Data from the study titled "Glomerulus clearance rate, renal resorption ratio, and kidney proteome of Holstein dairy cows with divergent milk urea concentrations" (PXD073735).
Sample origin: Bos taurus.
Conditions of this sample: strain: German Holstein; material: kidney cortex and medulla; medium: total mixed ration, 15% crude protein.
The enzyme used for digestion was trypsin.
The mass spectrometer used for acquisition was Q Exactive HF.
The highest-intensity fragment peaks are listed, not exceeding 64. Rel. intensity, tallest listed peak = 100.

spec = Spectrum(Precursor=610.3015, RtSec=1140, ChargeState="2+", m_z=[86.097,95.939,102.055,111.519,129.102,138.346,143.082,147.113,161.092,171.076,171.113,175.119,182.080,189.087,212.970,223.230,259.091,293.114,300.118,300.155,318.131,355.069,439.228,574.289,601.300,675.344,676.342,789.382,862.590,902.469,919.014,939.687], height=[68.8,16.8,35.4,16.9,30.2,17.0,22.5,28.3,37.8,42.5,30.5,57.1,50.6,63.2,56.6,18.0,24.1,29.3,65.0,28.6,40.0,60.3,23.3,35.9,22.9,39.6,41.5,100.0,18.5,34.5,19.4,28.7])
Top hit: TSELNTQAAER - 99%
Modifications: none
Precursor mass error: +3.6 ppm
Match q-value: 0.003
Source protein: Solute carrier family 22 member 1 (SLC22A1, A7MBE0)
Precursor neutral mass: 1218.588 Da
Cleavage: one end was not made by the enzyme
Order not fixed by the main ion series: T1-S2, Q7-E10
Peak assignments: {"y1": 175.12, "y5": 574.29, "y6": 675.34, "y7": 789.38, "y8": 902.47, "b2": 189.09, "b3": 318.13, "b2-H2O": 171.08, "b3-H2O": 300.12, "a2": 161.09, "prec-H2O^2": 601.30, "int. AA": 143.08, "imm L/I": 86.10, "imm E": 102.06}